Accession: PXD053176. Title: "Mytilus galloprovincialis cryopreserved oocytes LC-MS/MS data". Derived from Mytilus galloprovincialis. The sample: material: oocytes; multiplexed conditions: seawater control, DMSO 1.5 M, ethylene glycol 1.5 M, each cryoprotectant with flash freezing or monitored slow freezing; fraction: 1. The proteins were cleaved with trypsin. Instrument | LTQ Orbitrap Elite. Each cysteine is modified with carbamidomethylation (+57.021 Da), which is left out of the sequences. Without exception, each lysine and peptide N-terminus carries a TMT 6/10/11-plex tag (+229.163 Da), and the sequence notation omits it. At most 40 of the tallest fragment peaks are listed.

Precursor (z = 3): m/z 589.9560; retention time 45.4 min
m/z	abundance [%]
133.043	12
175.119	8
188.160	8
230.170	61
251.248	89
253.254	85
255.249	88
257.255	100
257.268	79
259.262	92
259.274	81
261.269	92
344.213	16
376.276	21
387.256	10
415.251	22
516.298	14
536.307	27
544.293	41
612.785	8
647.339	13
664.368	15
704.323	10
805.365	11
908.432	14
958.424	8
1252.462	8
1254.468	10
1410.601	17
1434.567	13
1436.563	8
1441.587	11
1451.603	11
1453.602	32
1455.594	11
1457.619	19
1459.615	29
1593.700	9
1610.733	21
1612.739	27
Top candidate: NAECRDEQCK
Probability correct: 0.99
Other candidates: none close
Modified residues: only the fixed ones | Formula: C64[13C]8H120N20[15N]2O25S2 | Precursor error: +0.9 ppm | Backbone bonds with an ion: 8 of 9 | Measured neutral mass: 1766.846 Da | Order not fixed by the main ion series: D6-E7
Fragment matches:
* 133.043 = imm C(cam)
* 230.170 = whole tag
* 344.213 = b1
* 376.276 = y1
* 387.256 = a2
* 415.251 = b2
* 516.298 = a3
* 536.307 = y2
* 544.293 = b3
* 612.785 = y7²⁺
* 647.339 = y3-NH3
* 664.368 = y3
* 704.323 = b4
* 908.432 = y5
* 958.424 = b6-NH3